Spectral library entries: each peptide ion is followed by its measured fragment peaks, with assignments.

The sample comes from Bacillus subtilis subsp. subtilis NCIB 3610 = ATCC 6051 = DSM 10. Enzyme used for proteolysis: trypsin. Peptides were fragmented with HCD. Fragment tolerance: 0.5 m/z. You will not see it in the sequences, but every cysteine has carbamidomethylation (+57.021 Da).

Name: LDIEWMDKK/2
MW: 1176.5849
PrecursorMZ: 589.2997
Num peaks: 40
201.06 67 a2
215.13 22
226.11 16
229.13 81 b2
230.18 12
243.11 29
244.10 26
257.19 13 y2-H2O
270.22 18
275.24 94 y2
316.17 16
342.17 27 b3
358.12 25
375.21 13
390.18 36 y3
409.86 12
429.22 21
433.17 18
471.17 20 b4
474.20 11
475.42 55 y7++
521.21 42 y4
532.92 38 y8++
544.14 21
561.14 14
571.26 12
580.56 13 precursor-H2O++
707.29 100 y5
708.37 31 y5 M+1
794.35 20
795.53 20
818.29 21 y6-H2O
836.31 91 y6
837.31 29 y6 M+1
907.32 12
908.35 15
949.45 58 y7
950.60 16 y7 M+1
1064.52 53 y8
1065.47 27 y8 M+1
Reliability: near certain

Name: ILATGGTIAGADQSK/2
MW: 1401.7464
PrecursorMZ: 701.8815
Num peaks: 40
216.14 10 y2-H2O
227.22 100 b2
228.26 23
234.11 12 y2
244.10 8
286.13 8
298.22 25 b3
299.17 18
315.14 8
344.19 15 y3-H2O
345.14 12
359.18 16
362.20 13 y3
412.23 8
477.15 21 y4
483.16 14
484.25 8
544.64 9
548.15 11 y5
580.16 15
605.20 43 y6
606.21 27
636.86 10
676.22 50 y7
677.25 40
789.31 14 y8
790.30 18
891.52 14
947.41 9 y10
948.49 16
1004.35 15 y11
1005.41 39
1006.46 11
1105.41 11 y12
1106.45 38
1107.56 9
1159.49 12 y13-NH3
1176.46 12 y13
1177.48 55
1178.60 18
Reliability: near certain

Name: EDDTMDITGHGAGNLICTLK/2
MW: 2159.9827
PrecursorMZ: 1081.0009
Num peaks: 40
209.04 11
237.17 17
260.15 13 y2
334.19 16
347.25 12
348.15 10
352.23 100
353.26 26
361.23 22 y3
423.26 11
425.20 11
443.10 30 b4-H2O
451.15 29
452.15 13
461.11 18 b4
521.26 42 y4
522.28 17 y4 M+1
530.33 21
579.28 21
592.05 11 b5
634.22 14 y5
689.19 16 b6-H2O
707.06 12 b6
708.11 16
728.17 19
755.86 11
764.55 11
785.83 13 y15++
821.11 12
902.10 11
919.34 10
959.36 11
965.59 13
974.20 10
986.61 28
987.56 22
1046.43 26 y10
1047.46 30
1072.63 49
1184.52 16
Reliability: near certain

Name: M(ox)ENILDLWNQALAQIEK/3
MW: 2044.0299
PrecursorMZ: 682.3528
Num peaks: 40
215.07 28
225.99 31
243.10 65
258.21 39
276.09 31 y2
277.17 48 b2
284.77 33
300.32 31
312.10 34
313.21 42
366.08 27
384.22 61
389.14 32 y3
441.49 29
476.13 35
498.14 32
500.00 29 y4-NH3
504.12 57 b4
505.23 28
529.46 28
552.27 33
569.20 48
588.22 82 y5
589.19 39 y5 M+1
617.12 38 b5
618.48 28
621.15 27
637.16 28 b10++
673.71 33
701.18 79 y6
702.25 52
732.20 43 b6
733.19 32
772.36 100 y7
773.37 51 y7 M+1
845.19 45 b7
846.14 35
900.40 32 y8
1014.52 39 y9
1015.61 43
Reliability: near certain

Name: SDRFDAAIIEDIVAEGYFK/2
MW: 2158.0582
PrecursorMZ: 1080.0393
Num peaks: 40
258.05 21
294.20 100 y2
355.08 30
358.14 19
359.18 16
373.11 40
444.21 19
454.15 23
455.10 33
457.14 31 y3
459.29 22
472.17 25
473.10 16
514.17 89 y4
515.26 17 y4 M+1
617.02 22
620.09 23
621.11 39 b5
643.19 46 y5
665.97 15
674.14 27 b6-H2O
688.37 18
714.33 79 y6
723.44 15 b13++
763.19 24 b7
813.22 22 y7
814.19 20
817.06 14
818.09 35
832.26 21
836.30 17
876.32 42 b8
877.38 24 b8 M+1
926.34 29 y8
930.25 15
931.31 25
979.25 32 y17++
989.53 36 b9
1070.90 15 precursor-H2O++
1118.46 25 b10
Reliability: near certain